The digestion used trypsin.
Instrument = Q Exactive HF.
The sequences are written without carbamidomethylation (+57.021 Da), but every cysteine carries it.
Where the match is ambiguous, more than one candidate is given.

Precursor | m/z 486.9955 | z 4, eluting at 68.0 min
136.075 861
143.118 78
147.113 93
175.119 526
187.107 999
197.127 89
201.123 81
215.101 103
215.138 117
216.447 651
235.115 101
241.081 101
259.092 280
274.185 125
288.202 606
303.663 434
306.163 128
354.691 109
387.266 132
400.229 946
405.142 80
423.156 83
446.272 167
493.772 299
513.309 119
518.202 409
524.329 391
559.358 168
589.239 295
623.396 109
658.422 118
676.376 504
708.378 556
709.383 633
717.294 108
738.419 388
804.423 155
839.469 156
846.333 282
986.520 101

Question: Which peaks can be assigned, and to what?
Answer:
* 175.119 = y1
* 274.185 = y2
* 387.266 = y3
* 524.329 = y4
* 623.396 = y5
* 738.419 = y6
* 839.469 = y7
* 493.772 = y8++
* 518.202 = b4
* 589.239 = b5
* 717.294 = b6
* 846.333 = b7

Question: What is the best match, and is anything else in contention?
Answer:
- MRDDAQEIFTDVHIVR | 99%

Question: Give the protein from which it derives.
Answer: Ribonuclease Z (rnz, Q8DT90), residues 287 to 302.

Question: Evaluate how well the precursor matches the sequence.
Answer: Calculated m/z: 486.9954; error: +0.3 ppm.

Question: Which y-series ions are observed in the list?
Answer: y1, y2, y3, y4, y5, y6, y7 and y8.